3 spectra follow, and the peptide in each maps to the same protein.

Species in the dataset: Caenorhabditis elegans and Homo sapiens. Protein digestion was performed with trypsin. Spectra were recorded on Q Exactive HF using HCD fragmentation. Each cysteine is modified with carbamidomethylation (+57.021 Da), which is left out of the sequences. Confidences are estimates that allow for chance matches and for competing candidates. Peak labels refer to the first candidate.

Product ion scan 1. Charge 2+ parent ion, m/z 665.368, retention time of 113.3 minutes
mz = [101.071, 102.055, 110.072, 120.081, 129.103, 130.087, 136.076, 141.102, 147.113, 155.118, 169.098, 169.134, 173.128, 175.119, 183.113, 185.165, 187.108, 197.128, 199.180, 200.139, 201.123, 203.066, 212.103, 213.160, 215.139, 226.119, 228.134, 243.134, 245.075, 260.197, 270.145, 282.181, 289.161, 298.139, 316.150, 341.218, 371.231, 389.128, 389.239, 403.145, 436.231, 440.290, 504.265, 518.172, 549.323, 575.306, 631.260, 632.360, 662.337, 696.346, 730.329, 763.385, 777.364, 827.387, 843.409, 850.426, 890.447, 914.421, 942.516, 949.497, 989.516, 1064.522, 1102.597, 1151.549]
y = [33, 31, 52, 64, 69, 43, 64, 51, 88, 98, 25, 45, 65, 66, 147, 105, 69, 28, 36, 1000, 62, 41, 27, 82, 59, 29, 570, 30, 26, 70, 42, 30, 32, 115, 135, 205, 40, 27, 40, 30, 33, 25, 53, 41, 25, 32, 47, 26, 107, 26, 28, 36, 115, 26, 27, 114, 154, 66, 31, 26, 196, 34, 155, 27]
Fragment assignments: [(147.11, "y1"), (260.20, "y2"), (389.24, "y3"), (504.27, "y4"), (575.31, "y5"), (662.34, "y6"), (777.36, "y7"), (890.45, "y8"), (989.52, "y9"), (1102.60, "y10"), (228.13, "b2"), (341.22, "b3"), (440.29, "b4"), (129.10, "y1-H2O"), (130.09, "y1-NH3"), (371.23, "y3-H2O"), (200.14, "a2"), (185.17, "IV-CO internal"), (203.07, "DS internal"), (213.16, "IV internal"), (215.14, "EL-CO internal"), (243.13, "EL internal"), (245.08, "DE internal"), (298.14, "IDS-H2O internal"), (316.15, "IDS internal"), (389.13, "DSAD internal"), (403.15, "SADE internal"), (102.06, "imm E")]
Peptide matches:
1. NIIVIDSADELK | 0.99

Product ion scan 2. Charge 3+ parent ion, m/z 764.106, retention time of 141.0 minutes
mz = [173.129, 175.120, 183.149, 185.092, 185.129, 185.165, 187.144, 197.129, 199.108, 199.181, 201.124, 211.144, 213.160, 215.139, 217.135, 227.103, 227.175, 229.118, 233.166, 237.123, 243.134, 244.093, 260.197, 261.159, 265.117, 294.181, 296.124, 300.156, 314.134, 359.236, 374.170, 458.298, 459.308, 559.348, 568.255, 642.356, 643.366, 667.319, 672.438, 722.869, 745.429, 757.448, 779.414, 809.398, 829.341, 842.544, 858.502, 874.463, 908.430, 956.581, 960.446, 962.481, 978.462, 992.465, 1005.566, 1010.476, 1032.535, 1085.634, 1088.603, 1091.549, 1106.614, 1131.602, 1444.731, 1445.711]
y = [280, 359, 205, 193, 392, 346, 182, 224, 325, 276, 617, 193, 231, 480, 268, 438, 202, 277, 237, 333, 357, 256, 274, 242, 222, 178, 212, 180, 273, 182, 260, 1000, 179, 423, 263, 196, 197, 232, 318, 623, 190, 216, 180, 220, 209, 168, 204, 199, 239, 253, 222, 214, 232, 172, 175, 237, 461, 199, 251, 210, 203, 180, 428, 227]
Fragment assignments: [(260.20, "y2"), (458.30, "y4"), (559.35, "y5"), (672.44, "y6"), (842.54, "y8"), (956.58, "y9"), (1085.63, "y10"), (643.37, "y12^2"), (757.45, "b7"), (858.50, "b8"), (1005.57, "b9"), (1106.61, "b10"), (211.14, "b2-NH3"), (1088.60, "b10-H2O"), (300.16, "TPT internal")]
Peptide matches:
1. KVILTSDTFTVENGLLTPTLK | 0.99

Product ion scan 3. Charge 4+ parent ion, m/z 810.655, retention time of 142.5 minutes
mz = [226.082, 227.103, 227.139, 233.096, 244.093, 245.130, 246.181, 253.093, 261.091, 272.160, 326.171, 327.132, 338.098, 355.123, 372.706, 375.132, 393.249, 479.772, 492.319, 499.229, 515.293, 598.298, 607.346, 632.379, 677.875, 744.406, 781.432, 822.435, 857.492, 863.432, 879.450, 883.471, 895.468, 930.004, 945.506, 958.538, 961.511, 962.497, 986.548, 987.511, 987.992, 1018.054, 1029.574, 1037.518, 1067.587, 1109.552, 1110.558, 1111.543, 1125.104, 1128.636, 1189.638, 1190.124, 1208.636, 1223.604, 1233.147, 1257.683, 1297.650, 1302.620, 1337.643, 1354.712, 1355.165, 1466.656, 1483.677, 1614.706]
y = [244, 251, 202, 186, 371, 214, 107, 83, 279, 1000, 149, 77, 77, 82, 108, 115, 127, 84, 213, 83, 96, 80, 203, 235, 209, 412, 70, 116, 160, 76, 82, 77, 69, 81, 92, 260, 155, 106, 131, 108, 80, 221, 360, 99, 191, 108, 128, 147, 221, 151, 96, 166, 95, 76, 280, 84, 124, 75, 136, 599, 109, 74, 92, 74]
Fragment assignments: [(246.18, "y2"), (393.25, "y3"), (492.32, "y4"), (607.35, "y5"), (744.41, "y6"), (372.71, "y6^2"), (857.49, "y7"), (958.54, "y8"), (479.77, "y8^2"), (1029.57, "y9"), (515.29, "y9^2"), (1128.64, "y10"), (1257.68, "y11"), (677.88, "y12^2"), (961.51, "y16^2"), (1018.05, "y17^2"), (1067.59, "y18^2"), (1125.10, "y19^2"), (1189.64, "y20^2"), (1233.15, "y21^2"), (822.44, "y21^3"), (1297.65, "y22^2"), (272.16, "b3"), (226.08, "EN-H2O internal"), (227.10, "PE internal"), (233.10, "ME-CO internal"), (244.09, "EN internal"), (245.13, "LM internal"), (253.09, "HD internal"), (261.09, "ME internal"), (326.17, "PEV internal"), (375.13, "MEN internal"), (499.23, "HDVF internal")]
Peptide matches:
1. SALMENESEDVLTRFYPEVATLHDVFVK | 0.99

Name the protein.
Long-chain-fatty-acid--CoA ligase (acs-5, Q9XWD1, Caenorhabditis elegans).

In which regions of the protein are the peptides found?
SALMENESEDVLTRFYPEVATLHDVFVK (54-81), NIIVIDSADELK (206-217), KVILTSDTFTVENGLLTPTLK (643-663).

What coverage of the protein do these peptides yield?
Residue count: 61 covered of 687 total (9%).